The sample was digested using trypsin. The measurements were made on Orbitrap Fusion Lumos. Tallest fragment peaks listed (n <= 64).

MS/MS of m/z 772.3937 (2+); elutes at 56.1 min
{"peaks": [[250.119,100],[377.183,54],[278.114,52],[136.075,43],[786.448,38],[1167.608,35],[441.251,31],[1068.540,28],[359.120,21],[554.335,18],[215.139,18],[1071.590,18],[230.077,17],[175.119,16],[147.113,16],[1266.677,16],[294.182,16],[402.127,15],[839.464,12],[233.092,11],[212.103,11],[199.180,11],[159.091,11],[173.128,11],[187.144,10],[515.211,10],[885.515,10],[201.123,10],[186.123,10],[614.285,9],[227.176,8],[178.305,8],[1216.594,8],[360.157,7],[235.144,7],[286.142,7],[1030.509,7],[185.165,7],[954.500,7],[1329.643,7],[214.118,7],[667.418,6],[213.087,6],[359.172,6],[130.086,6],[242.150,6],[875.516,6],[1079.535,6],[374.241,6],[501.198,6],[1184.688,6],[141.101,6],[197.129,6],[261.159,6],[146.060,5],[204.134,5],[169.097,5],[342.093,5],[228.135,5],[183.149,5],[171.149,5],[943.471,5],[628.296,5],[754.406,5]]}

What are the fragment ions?
m/z 147.113: y1 +K
m/z 294.182: y2 +F
m/z 441.251: y3 +F
m/z 554.335: y4 +I
m/z 667.418: y5 +I
m/z 839.464: y7 +GD
m/z 954.500: y8 +D
m/z 1068.540: y9 +N
m/z 1167.608: y10 +V
m/z 1266.677: y11 +V
m/z 278.114: b2 +NY
m/z 377.183: b3 +V
m/z 130.086: y1-NH3
m/z 359.172: b3-H2O
m/z 360.157: b3-NH3
m/z 250.119: a2
m/z 186.123: int VN-CO
m/z 199.180: int II-CO
m/z 214.118: int VN
m/z 227.176: int II
m/z 230.077: int ND
m/z 261.159: int IF
m/z 286.142: int GDI
m/z 402.127: int NDGD
m/z 136.075: imm Y

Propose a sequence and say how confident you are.
NYVVNDGDIIFFK (high)